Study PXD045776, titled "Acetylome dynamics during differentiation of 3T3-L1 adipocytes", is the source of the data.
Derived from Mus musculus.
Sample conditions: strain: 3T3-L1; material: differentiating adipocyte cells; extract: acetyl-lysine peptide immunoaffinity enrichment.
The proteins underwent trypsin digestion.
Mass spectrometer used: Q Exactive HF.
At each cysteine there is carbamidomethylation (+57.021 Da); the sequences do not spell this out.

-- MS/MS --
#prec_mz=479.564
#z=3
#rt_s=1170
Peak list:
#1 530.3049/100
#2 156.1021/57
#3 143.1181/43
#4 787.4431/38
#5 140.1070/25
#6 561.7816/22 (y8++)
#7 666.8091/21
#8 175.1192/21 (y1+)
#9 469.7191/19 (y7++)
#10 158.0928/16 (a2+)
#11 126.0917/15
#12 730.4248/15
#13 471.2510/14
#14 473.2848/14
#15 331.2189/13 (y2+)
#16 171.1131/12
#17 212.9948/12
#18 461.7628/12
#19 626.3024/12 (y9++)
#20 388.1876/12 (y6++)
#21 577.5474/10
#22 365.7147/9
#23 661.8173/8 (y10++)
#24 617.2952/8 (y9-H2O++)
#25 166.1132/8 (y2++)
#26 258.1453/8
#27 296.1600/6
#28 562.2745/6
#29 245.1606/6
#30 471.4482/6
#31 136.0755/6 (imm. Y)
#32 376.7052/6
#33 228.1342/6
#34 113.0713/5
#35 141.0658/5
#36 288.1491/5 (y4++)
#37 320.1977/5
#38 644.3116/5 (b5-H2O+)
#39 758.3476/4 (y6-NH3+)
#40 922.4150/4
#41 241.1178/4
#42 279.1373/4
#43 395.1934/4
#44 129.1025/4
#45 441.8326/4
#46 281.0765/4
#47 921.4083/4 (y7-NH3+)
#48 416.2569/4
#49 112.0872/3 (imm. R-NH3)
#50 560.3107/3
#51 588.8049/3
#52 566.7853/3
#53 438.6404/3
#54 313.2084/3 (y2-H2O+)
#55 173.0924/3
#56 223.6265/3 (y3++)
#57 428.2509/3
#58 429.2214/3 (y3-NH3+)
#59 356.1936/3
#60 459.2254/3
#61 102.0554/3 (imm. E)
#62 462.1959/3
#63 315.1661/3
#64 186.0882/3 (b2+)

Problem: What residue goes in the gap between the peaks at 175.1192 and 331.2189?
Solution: The interval measures 156.0997 and matches arginine (R), residue mass 156.1011.

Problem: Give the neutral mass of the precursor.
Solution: The neutral mass is 1435.670 Da, from (m/z − 1.00728) × 3.

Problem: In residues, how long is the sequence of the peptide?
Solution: The peptide has 11 residues.

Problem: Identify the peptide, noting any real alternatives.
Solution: NAEK[+56.0262]YAEEDRR (90%)

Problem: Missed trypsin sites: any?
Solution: Yes; the enzyme missed 1, after R10.

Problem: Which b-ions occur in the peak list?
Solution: b2.

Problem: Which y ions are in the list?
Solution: y1, y2, y3, y4, y6, y7, y8, y9 and y10.

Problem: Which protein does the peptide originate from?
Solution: Stress-70 protein, mitochondrial (Hspa9, P38647), residues 564 to 574.